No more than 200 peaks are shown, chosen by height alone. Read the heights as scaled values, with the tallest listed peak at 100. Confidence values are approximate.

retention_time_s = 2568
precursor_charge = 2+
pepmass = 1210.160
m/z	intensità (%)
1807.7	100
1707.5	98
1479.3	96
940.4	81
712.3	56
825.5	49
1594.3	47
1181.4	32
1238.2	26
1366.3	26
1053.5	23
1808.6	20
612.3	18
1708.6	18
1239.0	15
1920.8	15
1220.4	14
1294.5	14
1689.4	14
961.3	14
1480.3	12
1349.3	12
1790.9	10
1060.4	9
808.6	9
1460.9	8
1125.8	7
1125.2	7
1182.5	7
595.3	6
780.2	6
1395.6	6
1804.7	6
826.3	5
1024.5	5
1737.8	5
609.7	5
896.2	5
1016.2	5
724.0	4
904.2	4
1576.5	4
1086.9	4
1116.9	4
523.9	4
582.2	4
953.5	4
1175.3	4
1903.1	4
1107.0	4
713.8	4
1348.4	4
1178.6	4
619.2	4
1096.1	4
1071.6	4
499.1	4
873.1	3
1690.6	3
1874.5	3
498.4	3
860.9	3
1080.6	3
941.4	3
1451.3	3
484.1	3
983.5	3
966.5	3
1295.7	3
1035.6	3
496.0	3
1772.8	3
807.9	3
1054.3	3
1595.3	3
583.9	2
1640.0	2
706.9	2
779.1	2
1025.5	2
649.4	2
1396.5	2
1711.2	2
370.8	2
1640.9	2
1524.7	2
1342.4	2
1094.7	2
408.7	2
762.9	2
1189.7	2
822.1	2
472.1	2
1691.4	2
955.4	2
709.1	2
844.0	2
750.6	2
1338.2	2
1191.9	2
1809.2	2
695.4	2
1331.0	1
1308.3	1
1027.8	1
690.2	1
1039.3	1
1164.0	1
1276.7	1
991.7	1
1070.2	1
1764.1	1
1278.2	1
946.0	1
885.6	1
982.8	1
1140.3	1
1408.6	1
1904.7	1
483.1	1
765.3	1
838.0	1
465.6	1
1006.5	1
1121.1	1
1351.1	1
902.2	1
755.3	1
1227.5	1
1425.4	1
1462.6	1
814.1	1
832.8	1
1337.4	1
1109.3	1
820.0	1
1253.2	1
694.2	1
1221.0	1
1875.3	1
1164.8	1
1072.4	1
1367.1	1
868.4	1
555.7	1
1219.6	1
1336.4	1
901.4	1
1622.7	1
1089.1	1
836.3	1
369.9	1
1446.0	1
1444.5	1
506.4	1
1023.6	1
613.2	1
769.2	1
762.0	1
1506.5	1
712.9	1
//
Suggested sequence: DALAQLPADETIQIDLPNQVVR
ID confidence: 99%
Modified residues: none
Elemental formula: C105H175N29O36
Share of listed intensity explained: 63%
Cleavages seen: 15 of 21
Protein: 3-isopropylmalate dehydratase small subunit (leuD, A0A2T5IAV1)
Protein positions: 127-148
Measured neutral mass: 2418.305 Da
Order not fixed by the main ion series: D1-A2, P7-A8, N18-R22
Fragment assignments: 1807.7 is y16; 1707.5 is b16; 940.4 is y8; 712.3 is y6; 825.5 is y7; 1181.4 is y10; 1238.2 is b12; 1366.3 is b13; 1053.5 is y9; 1808.6 is y16 iso1; 612.3 is b6; 1708.6 is b16 iso1; 1239.0 is b12 iso1; 1920.8 is y17; 1220.4 is b12-H2O; 1294.5 is y11; 961.3 is y17++; 1349.3 is b13-NH3; 1790.9 is y16-NH3; 1060.4 is y19++; 1125.2 is b11; 1182.5 is y10 iso1; 780.2 is b8; 1395.6 is y12; 1804.7 is b17; 826.3 is y7 iso1; 1576.5 is b15-H2O; 1116.9 is y20++; 1348.4 is b13-H2O; 499.1 is b5; 941.4 is y8 iso1; 484.1 is y4-NH3; 1054.3 is y9 iso1; 1396.5 is y12 iso1; 370.8 is b4; 1524.7 is y13; 613.2 is b6 iso1

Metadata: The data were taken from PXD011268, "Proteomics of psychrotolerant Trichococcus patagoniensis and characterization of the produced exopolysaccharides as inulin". Sample source (organism): Trichococcus patagoniensis. The enzyme used for digestion was trypsin. Recorded with CID fragmentation (instrument: LTQ Orbitrap). Expect fragment mass errors of up to 0.5 m/z.